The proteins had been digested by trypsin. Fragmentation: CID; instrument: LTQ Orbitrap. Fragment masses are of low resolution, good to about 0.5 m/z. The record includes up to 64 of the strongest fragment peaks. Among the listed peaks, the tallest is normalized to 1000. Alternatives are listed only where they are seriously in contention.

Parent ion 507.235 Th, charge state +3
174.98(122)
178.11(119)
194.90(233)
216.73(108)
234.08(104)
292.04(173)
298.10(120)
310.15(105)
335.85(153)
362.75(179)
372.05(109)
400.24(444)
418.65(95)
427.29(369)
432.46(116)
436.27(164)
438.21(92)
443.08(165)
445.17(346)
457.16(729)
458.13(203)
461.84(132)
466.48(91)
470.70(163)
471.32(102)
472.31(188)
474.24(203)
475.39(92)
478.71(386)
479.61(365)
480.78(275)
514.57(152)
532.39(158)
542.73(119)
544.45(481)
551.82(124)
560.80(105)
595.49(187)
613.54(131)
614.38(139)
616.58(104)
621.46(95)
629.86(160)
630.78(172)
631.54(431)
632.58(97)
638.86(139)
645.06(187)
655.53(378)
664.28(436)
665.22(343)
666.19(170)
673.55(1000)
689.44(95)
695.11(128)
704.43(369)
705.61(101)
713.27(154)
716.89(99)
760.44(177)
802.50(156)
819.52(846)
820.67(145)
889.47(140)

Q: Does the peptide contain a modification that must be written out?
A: Negative.

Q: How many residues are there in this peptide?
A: 15 residues.

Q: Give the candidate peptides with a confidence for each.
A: SSGGREDAESSGPQR (90%)

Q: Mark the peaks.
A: 400.24 y3; 457.16 y4; 544.45 y5; 631.54 y6; 616.58 y11^2; 645.06 y12^2; 716.89 y14^2; 478.71 y14^3; 689.44 b7; 889.47 b9; 532.39 b11^2; 560.80 b12^2; 614.38 y6-17; 427.29 b5-18; 174.98 b2 or y1; 445.17 b9^2 or b5; 673.55 y13^2 or b14^2; 760.44 y7 or b8; 458.13 y4 iso1; 632.58 y6 iso1